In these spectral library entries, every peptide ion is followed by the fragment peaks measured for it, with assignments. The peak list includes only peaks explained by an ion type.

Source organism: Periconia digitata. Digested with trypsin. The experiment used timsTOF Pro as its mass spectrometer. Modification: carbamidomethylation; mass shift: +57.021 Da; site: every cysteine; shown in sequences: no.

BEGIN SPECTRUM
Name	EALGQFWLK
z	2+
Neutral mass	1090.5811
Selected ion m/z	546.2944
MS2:
m/z 778.418 (I 100.0) = y6
m/z 891.505 (I 44.4) = y7
m/z 593.337 (I 20.5) = y4
m/z 721.397 (I 16.3) = y5
m/z 704.370 (I 12.0) = y5-NH3
m/z 628.304 (I 7.6) = b6-H2O
m/z 761.393 (I 7.3) = y6-NH3
m/z 481.237 (I 7.0) = b5-H2O
m/z 446.260 (I 6.5) = y7++
m/z 962.530 (I 4.1) = y8
m/z 296.155 (I 2.8) = b3-H2O
m/z 945.489 (I 1.6) = b8
m/z 814.387 (I 1.6) = b7-H2O
m/z 874.476 (I 1.6) = y7-NH3
m/z 499.247 (I 1.4) = b5
END SPECTRUM
Probability correct: 0.99

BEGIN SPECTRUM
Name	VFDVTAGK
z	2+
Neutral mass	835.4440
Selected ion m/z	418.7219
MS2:
m/z 737.375 (I 100.0) = y7
m/z 590.307 (I 93.0) = y6
m/z 475.282 (I 13.5) = y5
m/z 376.214 (I 8.5) = y4
m/z 275.165 (I 5.2) = y3
m/z 362.165 (I 4.2) = b3
m/z 247.138 (I 3.4) = b2
m/z 204.130 (I 2.3) = y2
m/z 572.297 (I 2.1) = y6-H2O
m/z 358.206 (I 1.3) = y4-H2O
END SPECTRUM
Probability correct: 0.99

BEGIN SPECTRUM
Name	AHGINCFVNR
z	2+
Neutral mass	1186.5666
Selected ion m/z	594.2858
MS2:
m/z 1187.570 (I 100.0) = parent
m/z 979.470 (I 48.2) = y8
m/z 1116.524 (I 18.1) = y9
m/z 809.365 (I 15.9) = y6
m/z 922.455 (I 4.6) = y7
m/z 535.291 (I 2.5) = y4
m/z 695.330 (I 2.5) = y5
m/z 792.338 (I 1.9) = y6-NH3
m/z 493.251 (I 1.4) = b5
m/z 653.274 (I 1.2) = b6
m/z 800.348 (I 1.2) = b7
m/z 962.443 (I 1.0) = y8-NH3
END SPECTRUM
Probability correct: 0.99

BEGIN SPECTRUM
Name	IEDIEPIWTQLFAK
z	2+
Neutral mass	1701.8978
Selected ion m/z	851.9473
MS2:
m/z 1103.618 (I 100.0) = y9
m/z 1702.893 (I 43.9) = parent
m/z 600.282 (I 42.2) = b5
m/z 1232.663 (I 24.5) = y10
m/z 358.156 (I 23.9) = b3
m/z 487.199 (I 21.3) = internal EDIE
m/z 893.482 (I 17.0) = y7
m/z 707.403 (I 16.0) = y6
m/z 572.286 (I 14.3) = a5
m/z 471.240 (I 13.7) = b4
m/z 443.246 (I 12.5) = a4
m/z 1460.775 (I 10.3) = y12
m/z 1006.565 (I 6.3) = y8
m/z 810.415 (I 6.1) = b7
m/z 606.355 (I 5.0) = y5
m/z 1589.803 (I 3.5) = y13
m/z 582.269 (I 3.0) = b5-H2O
m/z 843.443 (I 3.0) = parent-NH3++
m/z 697.340 (I 2.8) = b6
m/z 478.297 (I 2.7) = y4
m/z 215.139 (I 2.5) = a2
m/z 243.129 (I 2.4) = b2
m/z 616.834 (I 2.3) = y10++
m/z 1214.636 (I 2.1) = y10-H2O
m/z 996.500 (I 2.0) = b8
m/z 365.213 (I 1.3) = y3
m/z 340.146 (I 1.2) = b3-H2O
m/z 397.218 (I 1.2) = internal PIW
m/z 1345.740 (I 1.2) = y11
END SPECTRUM
Probability correct: 0.99

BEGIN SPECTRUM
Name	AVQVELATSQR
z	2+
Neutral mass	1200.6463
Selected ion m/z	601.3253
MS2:
m/z 804.418 (I 100.0) = y7
m/z 903.486 (I 61.8) = y8
m/z 562.291 (I 41.5) = y5
m/z 1031.547 (I 40.9) = y9
m/z 675.373 (I 30.7) = y6
m/z 640.363 (I 10.9) = b6
m/z 516.281 (I 9.7) = y9++
m/z 786.402 (I 7.8) = y7-H2O
m/z 390.208 (I 7.5) = y3
m/z 658.337 (I 6.5) = y6-NH3
m/z 1013.532 (I 6.3) = y9-H2O
m/z 452.242 (I 4.5) = y8++
m/z 398.233 (I 3.7) = b4
m/z 299.168 (I 3.4) = b3
m/z 592.821 (I 2.6) = parent-NH3++
m/z 1014.517 (I 2.3) = y9-NH3
m/z 657.374 (I 1.3) = y6-H2O
END SPECTRUM
Probability correct: 0.99